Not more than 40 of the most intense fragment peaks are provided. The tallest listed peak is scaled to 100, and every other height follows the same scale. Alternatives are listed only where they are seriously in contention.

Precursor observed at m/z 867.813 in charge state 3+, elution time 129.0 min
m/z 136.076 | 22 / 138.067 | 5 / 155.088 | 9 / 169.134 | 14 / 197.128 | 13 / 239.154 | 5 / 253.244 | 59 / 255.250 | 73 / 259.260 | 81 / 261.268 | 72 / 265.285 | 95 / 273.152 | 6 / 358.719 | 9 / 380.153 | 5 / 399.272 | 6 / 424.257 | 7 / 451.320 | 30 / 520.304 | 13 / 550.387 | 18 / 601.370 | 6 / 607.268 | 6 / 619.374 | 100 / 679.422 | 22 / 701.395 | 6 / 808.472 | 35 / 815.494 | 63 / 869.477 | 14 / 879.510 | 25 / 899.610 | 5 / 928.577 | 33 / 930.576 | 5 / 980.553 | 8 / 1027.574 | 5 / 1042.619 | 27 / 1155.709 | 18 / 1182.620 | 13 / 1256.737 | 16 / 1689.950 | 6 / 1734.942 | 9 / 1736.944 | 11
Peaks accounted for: {"imm Y": 136.08, "internal VP-CO": 169.13, "internal VP": 197.13, "internal PVIN": 424.26, "y1": 451.32, "b2": 520.30, "y2": 550.39, "b3": 619.37, "y3": 679.42, "y4": 808.47, "b5": 815.49, "y5": 879.51, "b6": 928.58, "y6": 980.55, "b7": 1042.62, "b8": 1155.71, "y8": 1182.62}
Putative peptide: [TMTpro]-QSVPVINITYDSTAEEVK[TMTpro]
Estimated confidence: secure
Modified residues: a TMTpro tag on the N-terminus and a TMTpro tag on K18; Elemental formula: C103[13C]14H191N23[15N]4O38; Explained intensity: 47%; Backbone bonds with an ion: 13 of 17; Residues whose order the peaks leave open: Q1-S2, P4-V5, T9-Y10, D11-S12

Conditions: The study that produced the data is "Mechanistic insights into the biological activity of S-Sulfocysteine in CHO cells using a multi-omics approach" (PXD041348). Sample origin: Cricetulus griseus. Sample details: run type: fraction series; strain: CHO-K1 GS; material: cells; extract: tryptic peptides, high pH reversed-phase fraction; fraction: fraction 2. Enzyme: trypsin. MS instrument: timsTOF Pro.